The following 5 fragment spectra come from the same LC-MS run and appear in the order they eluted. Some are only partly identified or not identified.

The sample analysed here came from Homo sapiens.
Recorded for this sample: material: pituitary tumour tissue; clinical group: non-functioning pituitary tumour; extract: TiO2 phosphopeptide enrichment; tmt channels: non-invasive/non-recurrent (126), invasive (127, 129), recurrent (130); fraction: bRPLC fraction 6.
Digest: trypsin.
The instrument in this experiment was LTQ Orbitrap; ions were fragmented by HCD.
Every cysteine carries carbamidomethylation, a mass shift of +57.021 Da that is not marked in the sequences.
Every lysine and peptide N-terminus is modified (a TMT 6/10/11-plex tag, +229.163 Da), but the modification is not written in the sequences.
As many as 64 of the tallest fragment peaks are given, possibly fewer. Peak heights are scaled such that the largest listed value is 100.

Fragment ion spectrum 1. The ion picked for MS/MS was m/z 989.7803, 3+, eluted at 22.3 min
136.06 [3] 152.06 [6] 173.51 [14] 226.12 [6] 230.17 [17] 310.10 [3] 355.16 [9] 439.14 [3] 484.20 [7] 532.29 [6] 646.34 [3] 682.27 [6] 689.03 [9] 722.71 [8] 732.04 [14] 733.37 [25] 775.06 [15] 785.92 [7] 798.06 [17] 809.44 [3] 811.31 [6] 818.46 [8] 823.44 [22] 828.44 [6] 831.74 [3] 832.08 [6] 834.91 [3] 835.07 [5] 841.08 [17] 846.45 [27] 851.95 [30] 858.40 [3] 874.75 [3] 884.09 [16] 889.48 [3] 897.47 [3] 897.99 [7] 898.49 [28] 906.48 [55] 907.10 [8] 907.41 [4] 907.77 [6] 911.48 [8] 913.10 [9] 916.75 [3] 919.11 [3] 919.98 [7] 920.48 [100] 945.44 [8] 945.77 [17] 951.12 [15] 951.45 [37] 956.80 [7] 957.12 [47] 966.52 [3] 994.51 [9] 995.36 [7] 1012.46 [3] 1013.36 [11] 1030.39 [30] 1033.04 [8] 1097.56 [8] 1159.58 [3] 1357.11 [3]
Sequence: SSQGGSLPSEEKGHPQEESEES[+79.9663]N (toss-up); SSQGGSLPSEEKGHPQEES[+79.9663]EESN (long shot)
Assigned peaks (first sequence):
136.06 [3][unassigned] 152.06 [6][unassigned] 173.51 [14][unassigned] 226.12 [6][internal-PQ] 230.17 [17][whole tag] 310.10 [3][unassigned] 355.16 [9][internal-PQE] 439.14 [3][unassigned] 484.20 [7][internal-PQEE] 532.29 [6][b3] 646.34 [3][b5] 682.27 [6][unassigned] 689.03 [9][unassigned] 722.71 [8][unassigned] 732.04 [14][unassigned] 733.37 [25][b6] 775.06 [15][unassigned] 785.92 [7][unassigned] 798.06 [17][unassigned] 809.44 [3][unassigned] 811.31 [6][unassigned] 818.46 [8][a7] 823.44 [22][b12²⁺] 828.44 [6][b7-H2O] 831.74 [3][unassigned] 832.08 [6][unassigned] 834.91 [3][unassigned] 835.07 [5][unassigned] 841.08 [17][unassigned] 846.45 [27][b7] 851.95 [30][b13²⁺] 858.40 [3][unassigned] 874.75 [3][unassigned] 884.09 [16][unassigned] 889.48 [3][unassigned] 897.47 [3][unassigned] 897.99 [7][unassigned] 898.49 [28][unassigned] 906.48 [55][unassigned] 907.10 [8][unassigned] 907.41 [4][unassigned] 907.77 [6][unassigned] 911.48 [8][b14-H2O²⁺] 913.10 [9][unassigned] 916.75 [3][unassigned] 919.11 [3][unassigned] 919.98 [7][unassigned] 920.48 [100][b14²⁺] 945.44 [8][unassigned] 945.77 [17][unassigned] 951.12 [15][unassigned] 951.45 [37][unassigned] 956.80 [7][unassigned] 957.12 [47][parent-H3PO4³⁺] 966.52 [3][unassigned] 994.51 [9][unassigned] 995.36 [7][unassigned] 1012.46 [3][y16-H3PO4²⁺] 1013.36 [11][unassigned] 1030.39 [30][y9-H3PO4] 1033.04 [8][b16²⁺] 1097.56 [8][b17²⁺] 1159.58 [3][b10] 1357.11 [3][unassigned]

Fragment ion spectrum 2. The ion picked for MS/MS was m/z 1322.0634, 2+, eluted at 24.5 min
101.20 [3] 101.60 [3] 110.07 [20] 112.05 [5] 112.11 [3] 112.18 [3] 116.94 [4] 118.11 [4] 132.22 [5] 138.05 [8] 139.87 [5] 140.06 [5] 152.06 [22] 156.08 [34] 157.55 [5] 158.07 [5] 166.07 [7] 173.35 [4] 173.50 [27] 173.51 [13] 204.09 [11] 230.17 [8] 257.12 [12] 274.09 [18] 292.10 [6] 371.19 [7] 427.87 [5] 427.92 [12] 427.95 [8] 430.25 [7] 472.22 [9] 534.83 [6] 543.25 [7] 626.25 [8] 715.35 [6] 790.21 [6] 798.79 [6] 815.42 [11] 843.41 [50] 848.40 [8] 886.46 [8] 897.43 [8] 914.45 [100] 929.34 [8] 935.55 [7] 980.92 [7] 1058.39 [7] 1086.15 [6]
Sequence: AEGNNQAPGEEEEEEEEATNTH (very likely)
Assigned peaks:
101.20 [3][unassigned] 101.60 [3][unassigned] 110.07 [20][Imm-H] 112.05 [5][unassigned] 112.11 [3][unassigned] 112.18 [3][unassigned] 116.94 [4][unassigned] 118.11 [4][unassigned] 132.22 [5][unassigned] 138.05 [8][unassigned] 139.87 [5][unassigned] 140.06 [5][unassigned] 152.06 [22][unassigned] 156.08 [34][y1] 157.55 [5][unassigned] 158.07 [5][unassigned] 166.07 [7][unassigned] 173.35 [4][unassigned] 173.50 [27][unassigned] 173.51 [13][unassigned] 204.09 [11][unassigned] 230.17 [8][whole tag] 257.12 [12][y2] 274.09 [18][unassigned] 292.10 [6][unassigned] 371.19 [7][unassigned] 427.87 [5][unassigned] 427.92 [12][unassigned] 427.95 [8][unassigned] 430.25 [7][b2] 472.22 [9][y4] 534.83 [6][unassigned] 543.25 [7][y5] 626.25 [8][unassigned] 715.35 [6][b5] 790.21 [6][unassigned] 798.79 [6][unassigned] 815.42 [11][a6] 843.41 [50][b6] 848.40 [8][unassigned] 886.46 [8][a7] 897.43 [8][b7-NH3] 914.45 [100][b7] 929.34 [8][unassigned] 935.55 [7][unassigned] 980.92 [7][unassigned] 1058.39 [7][unassigned] 1086.15 [6][unassigned]

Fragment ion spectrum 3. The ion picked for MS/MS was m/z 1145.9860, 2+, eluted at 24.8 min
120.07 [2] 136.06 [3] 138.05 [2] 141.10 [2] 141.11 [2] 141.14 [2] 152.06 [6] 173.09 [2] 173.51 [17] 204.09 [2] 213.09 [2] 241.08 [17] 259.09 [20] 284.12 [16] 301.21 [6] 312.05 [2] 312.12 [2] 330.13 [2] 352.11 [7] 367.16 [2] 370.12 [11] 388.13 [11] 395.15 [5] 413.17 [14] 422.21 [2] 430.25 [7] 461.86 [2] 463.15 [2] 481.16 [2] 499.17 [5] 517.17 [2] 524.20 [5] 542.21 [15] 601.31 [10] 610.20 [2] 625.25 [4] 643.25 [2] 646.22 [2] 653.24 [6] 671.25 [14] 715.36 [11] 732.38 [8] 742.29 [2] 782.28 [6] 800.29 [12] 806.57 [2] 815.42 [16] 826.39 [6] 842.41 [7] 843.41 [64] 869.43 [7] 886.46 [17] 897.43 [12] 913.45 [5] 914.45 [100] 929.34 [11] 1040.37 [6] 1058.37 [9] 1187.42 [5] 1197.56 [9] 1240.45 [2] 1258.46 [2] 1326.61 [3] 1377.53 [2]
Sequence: AEGNNQAPGEEEEEEEEAT (near certain)
Assigned peaks:
120.07 [2][y1] 136.06 [3][unassigned] 138.05 [2][unassigned] 141.10 [2][unassigned] 141.11 [2][unassigned] 141.14 [2][unassigned] 152.06 [6][unassigned] 173.09 [2][y2-H2O] 173.51 [17][unassigned] 204.09 [2][unassigned] 213.09 [2][unassigned] 241.08 [17][internal-EE-H2O] 259.09 [20][internal-EE] 284.12 [16][internal-PGE] 301.21 [6][b1] 312.05 [2][unassigned] 312.12 [2][internal-EEA-H2O] 330.13 [2][internal-EEA] 352.11 [7][unassigned] 367.16 [2][unassigned] 370.12 [11][internal-EEE-H2O] 388.13 [11][internal-EEE] 395.15 [5][unassigned] 413.17 [14][internal-PGEE] 422.21 [2][unassigned] 430.25 [7][b2] 461.86 [2][unassigned] 463.15 [2][unassigned] 481.16 [2][unassigned] 499.17 [5][unassigned] 517.17 [2][internal-EEEE] 524.20 [5][unassigned] 542.21 [15][internal-PGEEE] 601.31 [10][b4] 610.20 [2][unassigned] 625.25 [4][unassigned] 643.25 [2][unassigned] 646.22 [2][unassigned] 653.24 [6][unassigned] 671.25 [14][internal-PGEEEE] 715.36 [11][b5] 732.38 [8][unassigned] 742.29 [2][unassigned] 782.28 [6][unassigned] 800.29 [12][unassigned] 806.57 [2][unassigned] 815.42 [16][a6] 826.39 [6][b6-NH3] 842.41 [7][unassigned] 843.41 [64][b6] 869.43 [7][unassigned] 886.46 [17][a7] 897.43 [12][b7-NH3] 913.45 [5][unassigned] 914.45 [100][b7] 929.34 [11][unassigned] 1040.37 [6][unassigned] 1058.37 [9][unassigned] 1187.42 [5][unassigned] 1197.56 [9][b10] 1240.45 [2][unassigned] 1258.46 [2][unassigned] 1326.61 [3][b11] 1377.53 [2][y12]

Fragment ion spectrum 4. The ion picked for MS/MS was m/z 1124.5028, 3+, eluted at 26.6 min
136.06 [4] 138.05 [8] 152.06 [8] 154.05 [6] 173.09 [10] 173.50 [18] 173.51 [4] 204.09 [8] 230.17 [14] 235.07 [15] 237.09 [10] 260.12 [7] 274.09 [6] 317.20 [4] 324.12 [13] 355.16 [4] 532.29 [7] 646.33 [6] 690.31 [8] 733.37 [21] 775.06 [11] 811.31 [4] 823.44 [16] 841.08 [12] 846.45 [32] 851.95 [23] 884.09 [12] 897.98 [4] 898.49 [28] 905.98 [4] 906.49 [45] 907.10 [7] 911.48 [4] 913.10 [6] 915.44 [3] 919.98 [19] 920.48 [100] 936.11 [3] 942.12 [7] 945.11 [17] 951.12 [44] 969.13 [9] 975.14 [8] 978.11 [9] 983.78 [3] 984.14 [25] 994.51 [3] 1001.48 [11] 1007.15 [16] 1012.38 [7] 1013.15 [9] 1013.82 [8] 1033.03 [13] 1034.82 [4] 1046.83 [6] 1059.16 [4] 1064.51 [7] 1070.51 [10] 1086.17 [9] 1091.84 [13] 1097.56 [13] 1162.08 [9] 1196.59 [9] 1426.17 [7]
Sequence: SSQGGSLPSEEKGHPQEES[+79.9663]EESNVSM[+15.9949]A (likely); SSQGGSLPSEEKGHPQEESEES[+79.9663]NVSM[+15.9949]A (long shot)
Assigned peaks (first sequence):
136.06 [4][unassigned] 138.05 [8][unassigned] 152.06 [8][unassigned] 154.05 [6][unassigned] 173.09 [10][y2-CH4SO] 173.50 [18][unassigned] 173.51 [4][unassigned] 204.09 [8][unassigned] 230.17 [14][whole tag] 235.07 [15][unassigned] 237.09 [10][y2] 260.12 [7][y3-CH4SO] 274.09 [6][unassigned] 317.20 [4][b1] 324.12 [13][y3] 355.16 [4][internal-PQE] 532.29 [7][b3] 646.33 [6][b5] 690.31 [8][unassigned] 733.37 [21][b6] 775.06 [11][unassigned] 811.31 [4][unassigned] 823.44 [16][b12²⁺] 841.08 [12][unassigned] 846.45 [32][b7] 851.95 [23][b13²⁺] 884.09 [12][unassigned] 897.98 [4][unassigned] 898.49 [28][unassigned] 905.98 [4][unassigned] 906.49 [45][unassigned] 907.10 [7][unassigned] 911.48 [4][b14-H2O²⁺] 913.10 [6][unassigned] 915.44 [3][unassigned] 919.98 [19][unassigned] 920.48 [100][b14²⁺] 936.11 [3][unassigned] 942.12 [7][unassigned] 945.11 [17][unassigned] 951.12 [44][unassigned] 969.13 [9][unassigned] 975.14 [8][unassigned] 978.11 [9][unassigned] 983.78 [3][unassigned] 984.14 [25][unassigned] 994.51 [3][unassigned] 1001.48 [11][unassigned] 1007.15 [16][unassigned] 1012.38 [7][unassigned] 1013.15 [9][unassigned] 1013.82 [8][unassigned] 1033.03 [13][b16²⁺] 1034.82 [4][unassigned] 1046.83 [6][unassigned] 1059.16 [4][unassigned] 1064.51 [7][unassigned] 1070.51 [10][unassigned] 1086.17 [9][unassigned] 1091.84 [13][parent-H3PO4³⁺] 1097.56 [13][b17²⁺] 1162.08 [9][b18²⁺] 1196.59 [9][b19-H3PO4²⁺] 1426.17 [7][b23-H3PO4²⁺]

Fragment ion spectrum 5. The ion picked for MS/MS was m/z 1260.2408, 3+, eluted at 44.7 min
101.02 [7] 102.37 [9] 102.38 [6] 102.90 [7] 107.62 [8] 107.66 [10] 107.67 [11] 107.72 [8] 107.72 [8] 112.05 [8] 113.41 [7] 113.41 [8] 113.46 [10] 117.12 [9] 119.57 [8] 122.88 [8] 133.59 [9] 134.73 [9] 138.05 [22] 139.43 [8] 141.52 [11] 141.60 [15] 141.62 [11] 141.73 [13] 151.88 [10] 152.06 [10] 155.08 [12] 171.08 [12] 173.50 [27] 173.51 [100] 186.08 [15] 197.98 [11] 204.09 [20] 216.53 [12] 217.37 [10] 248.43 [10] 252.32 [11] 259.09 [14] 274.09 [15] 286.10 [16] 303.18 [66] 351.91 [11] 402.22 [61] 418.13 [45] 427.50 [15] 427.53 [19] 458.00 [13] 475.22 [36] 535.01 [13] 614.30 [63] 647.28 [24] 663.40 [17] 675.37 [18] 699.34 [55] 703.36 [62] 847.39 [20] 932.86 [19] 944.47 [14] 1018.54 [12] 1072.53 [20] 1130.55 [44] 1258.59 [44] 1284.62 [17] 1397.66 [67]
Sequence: GDPGFP[+15.9949]GAQGEP[+15.9949]GSQGEP[+15.9949]GDPGLP[+15.9949]GPP[+15.9949]GLSIGDGDQR (long shot); GDPGFP[+15.9949]GAQGEP[+15.9949]GSQGEPGDP[+15.9949]GLP[+15.9949]GPP[+15.9949]GLSIGDGDQR (long shot); GDPGFP[+15.9949]GAQGEPGSQGEP[+15.9949]GDP[+15.9949]GLP[+15.9949]GPP[+15.9949]GLSIGDGDQR (long shot)
Assigned peaks (first sequence):
101.02 [7][unassigned] 102.37 [9][unassigned] 102.38 [6][unassigned] 102.90 [7][unassigned] 107.62 [8][unassigned] 107.66 [10][unassigned] 107.67 [11][unassigned] 107.72 [8][unassigned] 107.72 [8][unassigned] 112.05 [8][unassigned] 113.41 [7][unassigned] 113.41 [8][unassigned] 113.46 [10][unassigned] 117.12 [9][unassigned] 119.57 [8][unassigned] 122.88 [8][unassigned] 133.59 [9][unassigned] 134.73 [9][unassigned] 138.05 [22][unassigned] 139.43 [8][unassigned] 141.52 [11][unassigned] 141.60 [15][unassigned] 141.62 [11][unassigned] 141.73 [13][unassigned] 151.88 [10][unassigned] 152.06 [10][unassigned] 155.08 [12][internal-PG] 171.08 [12][internal-P[+15.9949]G] 173.50 [27][unassigned] 173.51 [100][unassigned] 186.08 [15][unassigned] 197.98 [11][unassigned] 204.09 [20][unassigned] 216.53 [12][unassigned] 217.37 [10][unassigned] 248.43 [10][unassigned] 252.32 [11][unassigned] 259.09 [14][unassigned] 274.09 [15][unassigned] 286.10 [16][internal-P[+15.9949]GD] 303.18 [66][y2] 351.91 [11][unassigned] 402.22 [61][b2] 418.13 [45][unassigned] 427.50 [15][unassigned] 427.53 [19][unassigned] 458.00 [13][unassigned] 475.22 [36][y4] 535.01 [13][unassigned] 614.30 [63][y12²⁺] 647.28 [24][y6] 663.40 [17][unassigned] 675.37 [18][a5] 699.34 [55][y14²⁺] 703.36 [62][b5] 847.39 [20][y8] 932.86 [19][unassigned] 944.47 [14][b8] 1018.54 [12][unassigned] 1072.53 [20][b9] 1130.55 [44][y11] 1258.59 [44][b11] 1284.62 [17][y13] 1397.66 [67][y14]